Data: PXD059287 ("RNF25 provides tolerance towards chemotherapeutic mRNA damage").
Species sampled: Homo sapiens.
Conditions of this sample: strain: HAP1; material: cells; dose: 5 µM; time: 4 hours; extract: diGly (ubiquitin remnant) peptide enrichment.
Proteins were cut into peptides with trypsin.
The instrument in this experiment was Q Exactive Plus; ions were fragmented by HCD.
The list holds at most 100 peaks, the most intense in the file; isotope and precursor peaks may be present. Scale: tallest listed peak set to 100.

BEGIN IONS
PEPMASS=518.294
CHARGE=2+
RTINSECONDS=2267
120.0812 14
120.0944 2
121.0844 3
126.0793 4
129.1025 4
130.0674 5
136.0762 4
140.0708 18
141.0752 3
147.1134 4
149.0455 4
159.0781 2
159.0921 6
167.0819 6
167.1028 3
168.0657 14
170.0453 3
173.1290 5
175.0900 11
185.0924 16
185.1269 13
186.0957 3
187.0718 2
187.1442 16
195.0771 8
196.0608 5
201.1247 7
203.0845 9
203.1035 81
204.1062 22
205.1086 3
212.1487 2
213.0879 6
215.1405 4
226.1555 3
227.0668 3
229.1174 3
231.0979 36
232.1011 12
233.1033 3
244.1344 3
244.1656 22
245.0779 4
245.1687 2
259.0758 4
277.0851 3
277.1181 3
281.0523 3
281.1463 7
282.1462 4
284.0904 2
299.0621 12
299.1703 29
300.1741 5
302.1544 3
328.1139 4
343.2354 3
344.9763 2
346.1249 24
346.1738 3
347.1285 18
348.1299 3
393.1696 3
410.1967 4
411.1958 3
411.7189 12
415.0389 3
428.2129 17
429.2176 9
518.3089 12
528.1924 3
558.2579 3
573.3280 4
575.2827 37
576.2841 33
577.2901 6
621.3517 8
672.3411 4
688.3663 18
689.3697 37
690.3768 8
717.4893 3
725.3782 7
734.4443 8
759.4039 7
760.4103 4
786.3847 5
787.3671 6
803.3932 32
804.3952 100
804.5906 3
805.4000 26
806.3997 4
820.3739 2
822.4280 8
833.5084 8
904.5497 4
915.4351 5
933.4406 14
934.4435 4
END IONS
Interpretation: MAVLNEQVK(+4.03) (prob. 40%); anything else (prob. 60%)
Observed mass: 1034.573 Da
Fragment matches:
m/z 175.09: a2
m/z 203.08: b2
m/z 734.44: y6
m/z 621.35: y5
m/z 833.51: y7
m/z 786.38: b7
m/z 904.55: y8
m/z 302.15: b3